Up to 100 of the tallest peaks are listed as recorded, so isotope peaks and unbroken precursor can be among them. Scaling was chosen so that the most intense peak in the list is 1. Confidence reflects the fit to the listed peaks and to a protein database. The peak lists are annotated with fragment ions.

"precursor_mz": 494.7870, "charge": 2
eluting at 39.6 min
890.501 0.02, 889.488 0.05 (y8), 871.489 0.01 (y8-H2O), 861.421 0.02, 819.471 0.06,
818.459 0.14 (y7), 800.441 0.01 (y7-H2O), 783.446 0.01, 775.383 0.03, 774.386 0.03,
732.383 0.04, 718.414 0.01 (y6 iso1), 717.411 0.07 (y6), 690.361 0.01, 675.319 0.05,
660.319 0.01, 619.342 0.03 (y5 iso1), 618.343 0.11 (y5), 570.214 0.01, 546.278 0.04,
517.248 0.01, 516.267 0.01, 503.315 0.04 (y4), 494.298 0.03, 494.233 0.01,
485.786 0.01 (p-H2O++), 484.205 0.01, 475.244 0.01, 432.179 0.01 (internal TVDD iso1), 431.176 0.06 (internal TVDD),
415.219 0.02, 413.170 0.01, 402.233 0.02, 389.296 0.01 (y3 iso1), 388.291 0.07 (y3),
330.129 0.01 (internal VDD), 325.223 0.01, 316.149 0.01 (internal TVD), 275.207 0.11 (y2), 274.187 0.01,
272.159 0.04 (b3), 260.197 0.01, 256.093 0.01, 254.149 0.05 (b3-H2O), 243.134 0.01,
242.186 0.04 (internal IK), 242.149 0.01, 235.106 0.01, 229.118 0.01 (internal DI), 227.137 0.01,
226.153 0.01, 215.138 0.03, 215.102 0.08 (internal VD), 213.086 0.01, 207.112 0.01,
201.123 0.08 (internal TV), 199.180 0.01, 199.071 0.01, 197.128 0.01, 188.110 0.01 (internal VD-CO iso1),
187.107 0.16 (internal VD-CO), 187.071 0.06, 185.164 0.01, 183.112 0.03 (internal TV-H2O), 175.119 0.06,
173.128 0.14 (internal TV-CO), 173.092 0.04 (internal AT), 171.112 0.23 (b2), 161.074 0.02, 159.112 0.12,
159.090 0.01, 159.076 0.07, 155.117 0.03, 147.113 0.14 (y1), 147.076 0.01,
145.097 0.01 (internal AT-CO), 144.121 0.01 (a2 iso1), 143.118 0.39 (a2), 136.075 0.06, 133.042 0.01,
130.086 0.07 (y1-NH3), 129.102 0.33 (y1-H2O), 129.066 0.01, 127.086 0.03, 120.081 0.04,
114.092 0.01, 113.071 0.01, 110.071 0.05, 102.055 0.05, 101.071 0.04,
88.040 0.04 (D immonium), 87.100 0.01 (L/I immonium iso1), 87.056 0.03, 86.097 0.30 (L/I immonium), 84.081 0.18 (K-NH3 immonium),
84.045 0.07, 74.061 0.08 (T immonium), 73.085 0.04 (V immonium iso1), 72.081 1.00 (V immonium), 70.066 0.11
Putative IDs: {"VATVDDIKK": 0.99}
Chemical formula: C43H77N11O15; Matched intensity: 73%; Bonds covered: 8 of 8; Protein: DnaJ homolog subfamily C member 5 (dnajc5aa, Q6DGJ0); Species: Danio rerio; Measured neutral mass: 987.559 Da

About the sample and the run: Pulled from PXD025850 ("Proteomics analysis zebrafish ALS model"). The sample was sourced from Danio rerio. Recorded for this sample: material: whole larvae; time: 6 days post fertilization. Proteolysis was carried out with trypsin. The peptides were measured on Q Exactive.